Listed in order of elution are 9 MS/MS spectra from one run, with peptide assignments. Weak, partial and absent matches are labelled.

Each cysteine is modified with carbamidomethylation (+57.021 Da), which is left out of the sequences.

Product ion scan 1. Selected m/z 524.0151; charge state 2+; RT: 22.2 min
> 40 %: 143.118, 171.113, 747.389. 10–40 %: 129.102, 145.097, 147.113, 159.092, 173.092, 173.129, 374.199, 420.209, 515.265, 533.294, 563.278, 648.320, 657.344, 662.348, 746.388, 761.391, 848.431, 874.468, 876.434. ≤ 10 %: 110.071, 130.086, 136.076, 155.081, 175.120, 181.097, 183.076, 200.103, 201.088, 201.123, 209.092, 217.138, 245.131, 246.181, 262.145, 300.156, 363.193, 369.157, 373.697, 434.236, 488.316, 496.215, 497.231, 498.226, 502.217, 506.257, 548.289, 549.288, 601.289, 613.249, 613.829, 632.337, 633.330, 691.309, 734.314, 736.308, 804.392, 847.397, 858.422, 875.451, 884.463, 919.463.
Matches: no confident match
Precursor neutral mass: 1046.016 Da

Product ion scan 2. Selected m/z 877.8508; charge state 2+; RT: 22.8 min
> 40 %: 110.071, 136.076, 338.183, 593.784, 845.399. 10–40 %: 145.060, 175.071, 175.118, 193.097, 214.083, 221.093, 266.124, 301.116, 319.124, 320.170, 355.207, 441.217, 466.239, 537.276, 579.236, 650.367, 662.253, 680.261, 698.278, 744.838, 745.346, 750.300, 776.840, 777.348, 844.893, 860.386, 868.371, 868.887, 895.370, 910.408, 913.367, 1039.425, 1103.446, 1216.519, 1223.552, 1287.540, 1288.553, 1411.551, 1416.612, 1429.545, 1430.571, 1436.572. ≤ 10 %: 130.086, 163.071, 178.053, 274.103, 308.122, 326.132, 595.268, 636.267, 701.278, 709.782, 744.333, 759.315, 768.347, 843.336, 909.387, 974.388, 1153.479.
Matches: none found
Precursor neutral mass: 1753.687 Da

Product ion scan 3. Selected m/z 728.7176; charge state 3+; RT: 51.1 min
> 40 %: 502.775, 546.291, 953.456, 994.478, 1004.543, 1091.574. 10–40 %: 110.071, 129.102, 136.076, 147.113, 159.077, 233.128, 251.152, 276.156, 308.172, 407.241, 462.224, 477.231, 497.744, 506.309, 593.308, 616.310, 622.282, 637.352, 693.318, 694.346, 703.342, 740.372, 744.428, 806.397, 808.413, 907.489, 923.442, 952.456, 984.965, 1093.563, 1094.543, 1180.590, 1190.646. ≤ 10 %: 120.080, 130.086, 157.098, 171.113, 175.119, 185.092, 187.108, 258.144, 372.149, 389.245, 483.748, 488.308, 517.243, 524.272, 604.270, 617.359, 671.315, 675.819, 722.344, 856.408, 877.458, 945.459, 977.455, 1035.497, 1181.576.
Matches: not identified
Precursor neutral mass: 2183.131 Da

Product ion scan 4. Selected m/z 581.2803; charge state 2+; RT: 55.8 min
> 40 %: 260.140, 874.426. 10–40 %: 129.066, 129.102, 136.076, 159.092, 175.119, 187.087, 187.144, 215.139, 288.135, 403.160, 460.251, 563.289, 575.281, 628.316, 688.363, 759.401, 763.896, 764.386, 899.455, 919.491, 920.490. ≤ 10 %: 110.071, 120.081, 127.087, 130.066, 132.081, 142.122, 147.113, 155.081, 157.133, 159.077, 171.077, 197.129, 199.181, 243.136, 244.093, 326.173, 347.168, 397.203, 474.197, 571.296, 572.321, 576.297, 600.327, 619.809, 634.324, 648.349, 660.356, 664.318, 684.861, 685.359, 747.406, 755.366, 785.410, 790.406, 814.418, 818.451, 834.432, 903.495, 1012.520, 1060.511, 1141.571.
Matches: not identified
Precursor neutral mass: 1160.546 Da

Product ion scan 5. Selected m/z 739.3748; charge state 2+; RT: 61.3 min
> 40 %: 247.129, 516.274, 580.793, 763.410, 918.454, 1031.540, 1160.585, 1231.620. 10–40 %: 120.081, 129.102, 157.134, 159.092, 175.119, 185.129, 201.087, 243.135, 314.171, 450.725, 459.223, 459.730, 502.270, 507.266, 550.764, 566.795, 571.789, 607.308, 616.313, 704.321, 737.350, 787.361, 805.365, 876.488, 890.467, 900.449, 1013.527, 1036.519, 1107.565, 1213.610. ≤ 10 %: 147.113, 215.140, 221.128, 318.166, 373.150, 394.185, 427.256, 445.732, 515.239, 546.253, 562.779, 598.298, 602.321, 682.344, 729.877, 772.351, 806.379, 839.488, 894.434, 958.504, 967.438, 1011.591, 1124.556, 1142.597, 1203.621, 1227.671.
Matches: unknown
Precursor neutral mass: 1476.735 Da
A peptide near this m/z would explain some peaks: GEWACIPYSQLR/2 at m/z 740.36, with 175.119 -> y1, 373.150 -> b3, 763.410 -> y6, 876.488 -> y7, 1036.519 -> y8, 1107.565 -> y9

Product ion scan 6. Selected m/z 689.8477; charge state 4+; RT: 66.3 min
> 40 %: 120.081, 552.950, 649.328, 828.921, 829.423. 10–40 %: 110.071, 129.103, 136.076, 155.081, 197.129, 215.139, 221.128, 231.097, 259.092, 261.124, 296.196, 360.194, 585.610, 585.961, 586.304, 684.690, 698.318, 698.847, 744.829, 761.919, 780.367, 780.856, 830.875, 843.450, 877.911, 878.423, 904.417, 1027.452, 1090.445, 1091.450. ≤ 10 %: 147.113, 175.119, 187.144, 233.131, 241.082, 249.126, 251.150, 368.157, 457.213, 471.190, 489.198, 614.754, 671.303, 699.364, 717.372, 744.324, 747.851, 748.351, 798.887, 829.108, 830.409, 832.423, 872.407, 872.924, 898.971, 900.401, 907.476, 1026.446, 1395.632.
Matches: unidentified
Precursor neutral mass: 2755.362 Da

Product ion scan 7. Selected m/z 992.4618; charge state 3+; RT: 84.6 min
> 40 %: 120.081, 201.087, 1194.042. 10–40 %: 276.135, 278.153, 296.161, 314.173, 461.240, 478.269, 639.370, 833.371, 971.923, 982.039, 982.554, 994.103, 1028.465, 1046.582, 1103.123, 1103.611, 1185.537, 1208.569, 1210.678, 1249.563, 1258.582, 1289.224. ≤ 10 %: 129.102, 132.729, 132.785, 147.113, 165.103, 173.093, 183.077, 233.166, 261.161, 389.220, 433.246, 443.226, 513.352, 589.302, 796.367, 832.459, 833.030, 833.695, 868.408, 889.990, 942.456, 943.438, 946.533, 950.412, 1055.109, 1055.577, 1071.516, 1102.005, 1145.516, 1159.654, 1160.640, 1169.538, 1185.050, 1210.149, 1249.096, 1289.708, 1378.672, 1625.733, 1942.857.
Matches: unknown
Precursor neutral mass: 2974.364 Da

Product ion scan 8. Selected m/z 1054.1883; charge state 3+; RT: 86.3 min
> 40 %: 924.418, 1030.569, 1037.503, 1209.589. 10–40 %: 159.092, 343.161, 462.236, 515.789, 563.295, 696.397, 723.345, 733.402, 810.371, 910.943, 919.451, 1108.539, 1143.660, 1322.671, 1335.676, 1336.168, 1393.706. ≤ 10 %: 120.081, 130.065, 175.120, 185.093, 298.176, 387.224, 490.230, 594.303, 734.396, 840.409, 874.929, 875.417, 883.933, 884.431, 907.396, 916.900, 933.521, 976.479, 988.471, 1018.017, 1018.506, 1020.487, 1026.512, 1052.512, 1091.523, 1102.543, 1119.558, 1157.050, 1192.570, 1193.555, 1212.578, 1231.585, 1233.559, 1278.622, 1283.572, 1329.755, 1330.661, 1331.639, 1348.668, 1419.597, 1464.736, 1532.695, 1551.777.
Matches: not identified
Precursor neutral mass: 3159.543 Da

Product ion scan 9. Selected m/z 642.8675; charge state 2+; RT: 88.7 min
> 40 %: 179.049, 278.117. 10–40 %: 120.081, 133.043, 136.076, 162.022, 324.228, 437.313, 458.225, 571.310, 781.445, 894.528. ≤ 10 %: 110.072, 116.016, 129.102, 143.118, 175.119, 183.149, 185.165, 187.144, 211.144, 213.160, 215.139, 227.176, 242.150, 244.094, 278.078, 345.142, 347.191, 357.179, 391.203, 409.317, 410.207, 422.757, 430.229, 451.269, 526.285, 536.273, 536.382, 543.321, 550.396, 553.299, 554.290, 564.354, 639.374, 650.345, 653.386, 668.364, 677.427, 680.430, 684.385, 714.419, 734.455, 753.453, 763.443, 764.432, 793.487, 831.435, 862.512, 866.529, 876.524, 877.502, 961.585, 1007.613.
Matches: unassigned
Precursor neutral mass: 1283.720 Da

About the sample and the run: This sample is of Mus musculus origin. Conditions of this sample: material: primary myoblasts; genotype: floxed control (Tnf flox); time: 2 days differentiation; extract: nuclear protein fraction. The digest was prepared with trypsin. Instrument = Orbitrap Exploris 480; fragmentation = HCD.